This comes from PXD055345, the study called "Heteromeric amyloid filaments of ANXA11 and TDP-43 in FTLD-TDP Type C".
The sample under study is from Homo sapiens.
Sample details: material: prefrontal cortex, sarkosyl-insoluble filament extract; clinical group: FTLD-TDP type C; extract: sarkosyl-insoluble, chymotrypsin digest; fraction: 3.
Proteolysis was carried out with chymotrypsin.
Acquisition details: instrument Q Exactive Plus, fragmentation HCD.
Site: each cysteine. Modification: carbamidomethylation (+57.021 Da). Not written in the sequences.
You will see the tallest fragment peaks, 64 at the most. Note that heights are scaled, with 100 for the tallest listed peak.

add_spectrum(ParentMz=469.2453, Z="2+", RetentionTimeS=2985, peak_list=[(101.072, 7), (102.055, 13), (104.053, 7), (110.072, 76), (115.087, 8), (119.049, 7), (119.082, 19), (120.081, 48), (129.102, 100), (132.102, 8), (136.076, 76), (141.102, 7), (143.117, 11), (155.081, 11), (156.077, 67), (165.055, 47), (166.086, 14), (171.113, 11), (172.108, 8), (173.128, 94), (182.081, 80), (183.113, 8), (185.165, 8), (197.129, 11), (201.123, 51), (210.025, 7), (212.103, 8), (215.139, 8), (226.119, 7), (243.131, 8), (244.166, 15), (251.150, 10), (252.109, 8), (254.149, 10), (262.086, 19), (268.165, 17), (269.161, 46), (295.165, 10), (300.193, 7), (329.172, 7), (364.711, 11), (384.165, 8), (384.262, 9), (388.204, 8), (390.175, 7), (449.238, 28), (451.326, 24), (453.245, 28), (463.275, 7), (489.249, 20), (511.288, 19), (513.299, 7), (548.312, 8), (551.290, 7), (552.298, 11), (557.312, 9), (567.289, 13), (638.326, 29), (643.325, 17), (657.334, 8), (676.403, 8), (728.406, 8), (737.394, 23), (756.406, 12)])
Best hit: TCKVPGLY (99%)
PTMs: only the fixed ones; Theoretical neutral mass: 936.4739 Da; Mass error: +2.3 ppm; Explained intensity: 24%; Bonds covered: 5 of 7; Order not fixed by the main ion series: T1-C2, P5-G6
Matched peaks:
182.081	y1 +Y
295.165	y2 +L
449.238	y4 +PG
548.312	y5 +V
676.403	y6 +K
262.086	b2 +TC
489.249	b4 +KV
643.325	b6 +PG
756.406	b7 +L
254.149	int. VPG
268.165	int. PGL
388.204	int. CKV
136.076	Y immonium